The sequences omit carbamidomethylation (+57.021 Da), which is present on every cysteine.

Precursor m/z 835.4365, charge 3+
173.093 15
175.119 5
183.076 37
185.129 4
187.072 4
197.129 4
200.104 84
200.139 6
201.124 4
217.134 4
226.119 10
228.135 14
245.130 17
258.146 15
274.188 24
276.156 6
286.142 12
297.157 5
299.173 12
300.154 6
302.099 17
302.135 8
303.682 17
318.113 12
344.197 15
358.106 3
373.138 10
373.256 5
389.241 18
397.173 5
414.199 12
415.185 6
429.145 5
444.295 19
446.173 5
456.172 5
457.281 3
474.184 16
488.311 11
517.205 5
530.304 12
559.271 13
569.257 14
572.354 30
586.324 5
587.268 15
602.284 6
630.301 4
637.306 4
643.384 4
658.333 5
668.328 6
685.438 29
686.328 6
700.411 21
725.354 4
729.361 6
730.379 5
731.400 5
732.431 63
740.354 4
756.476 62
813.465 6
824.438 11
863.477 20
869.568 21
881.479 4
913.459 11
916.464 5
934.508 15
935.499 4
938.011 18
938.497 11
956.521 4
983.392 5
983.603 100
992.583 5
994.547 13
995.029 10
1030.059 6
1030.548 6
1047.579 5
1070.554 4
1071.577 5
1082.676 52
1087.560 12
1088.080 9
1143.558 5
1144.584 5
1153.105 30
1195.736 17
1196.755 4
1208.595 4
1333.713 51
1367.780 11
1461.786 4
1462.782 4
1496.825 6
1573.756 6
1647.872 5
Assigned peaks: b2-NH3 183.076, b2 200.104, y2-H2O 258.146, y2 276.156, int(AIN) 299.173, int(DAI) 300.154, int(MDA) 318.113, int(PFV) 344.197, y3 389.241, int(DAIN) 414.199, b4-NH3 429.145, b4 446.173, int(IPFV) 457.281, y4 488.311, b5 517.205, int(PFVLE) 586.324, int(PEDFI) 602.284, b6 630.301, y12 2+ 731.400, y6 732.431, y14 2+ 824.438, y16 2+ 938.011, y8 992.583, y17 2+ 994.547, y18 2+ 1030.059, y19 2+ 1087.560, y20-NH3 2+ 1144.584, y20 2+ 1153.105, y21-NH3 2+ 1208.595, y11 1333.713, y12 1461.786, y12 13C 1462.782, y14 1647.872
ID: AQMDAINIADKPEDFIPFVLEK
Est. probability: 0.99
Modified residues: none
Chemical formula: C114H178N26O35S
Calculated mass: 2503.2669 Da
Precursor mass error: +8.3 ppm
Observed mass: 2503.288 Da
Residues whose order the peaks leave open: A1-Q2, N7-I8, A9-D10, P12-D14, F15-I16, P17-F18, E21-K22

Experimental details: This one is from Burkholderia sp. H5.7(2011). Sample conditions: strain: SRS-46; genome: SAMN08567954; material: cells; treatment: uranyl nitrate; dose: 1000 µM uranium; time: 1 day; medium: 4 M medium with 0.04% yeast extract. The digestion used trypsin. Note that the instrument was Q Exactive.